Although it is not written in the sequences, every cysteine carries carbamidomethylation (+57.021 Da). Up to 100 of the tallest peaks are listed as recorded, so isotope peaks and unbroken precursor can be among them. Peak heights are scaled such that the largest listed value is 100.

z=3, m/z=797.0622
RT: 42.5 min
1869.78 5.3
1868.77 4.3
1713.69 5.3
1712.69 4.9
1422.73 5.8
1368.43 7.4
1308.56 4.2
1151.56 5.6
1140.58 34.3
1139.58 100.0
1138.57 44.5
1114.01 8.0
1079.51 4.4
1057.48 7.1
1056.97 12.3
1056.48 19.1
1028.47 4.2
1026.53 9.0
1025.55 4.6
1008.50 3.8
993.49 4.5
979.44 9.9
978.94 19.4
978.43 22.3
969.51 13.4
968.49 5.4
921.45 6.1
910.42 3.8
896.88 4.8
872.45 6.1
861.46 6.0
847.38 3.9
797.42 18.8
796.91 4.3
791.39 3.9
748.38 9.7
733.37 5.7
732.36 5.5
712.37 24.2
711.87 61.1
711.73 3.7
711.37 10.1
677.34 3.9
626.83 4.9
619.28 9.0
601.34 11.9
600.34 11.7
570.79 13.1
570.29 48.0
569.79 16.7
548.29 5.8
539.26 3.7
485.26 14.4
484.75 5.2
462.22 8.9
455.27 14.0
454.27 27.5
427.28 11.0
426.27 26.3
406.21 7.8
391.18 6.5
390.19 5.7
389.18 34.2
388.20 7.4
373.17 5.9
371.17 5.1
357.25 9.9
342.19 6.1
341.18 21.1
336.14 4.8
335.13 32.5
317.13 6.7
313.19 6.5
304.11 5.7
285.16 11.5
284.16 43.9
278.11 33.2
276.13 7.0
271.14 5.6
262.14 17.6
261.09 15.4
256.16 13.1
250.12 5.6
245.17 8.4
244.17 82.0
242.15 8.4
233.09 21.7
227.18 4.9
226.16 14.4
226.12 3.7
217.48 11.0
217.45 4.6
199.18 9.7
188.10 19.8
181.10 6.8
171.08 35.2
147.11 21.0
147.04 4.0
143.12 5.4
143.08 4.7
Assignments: 147.11 = y1 +K, 548.29 = y5, 677.34 = y6 +E, 748.38 = y7 +A, 861.46 = y8 +I, 1008.50 = y9 +M[Oxidation], 1138.57 = b10, 569.79 = b10^2, 921.45 = b16^2, 791.39 = prec-NH3^3
Best hit: EAFTVHLKPDENM[Oxidation]IAETQATK [90%]
PTMs: oxidation on M13 | Calculated monoisotopic mass: 2388.1631 Da | Share of listed intensity explained: 9% | Bond coverage: 7 of 20 | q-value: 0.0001 | Source protein: FRAS1-related extracellular matrix protein 2 (FREM2, F1MFH3) | Location: 2335-2355 | Organism: Bos taurus | Precursor neutral mass: 2388.165 Da | Residues whose order the peaks leave open: E1-D10, E11-N12, T17-T20

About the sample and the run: The sample analysed here came from Bos taurus. The sample: material: anterior pituitary; treatment: high plane of nutrition; time: 21 weeks of age. The protease used was trypsin. Fragmentation by HCD; spectra measured on Q Exactive HF.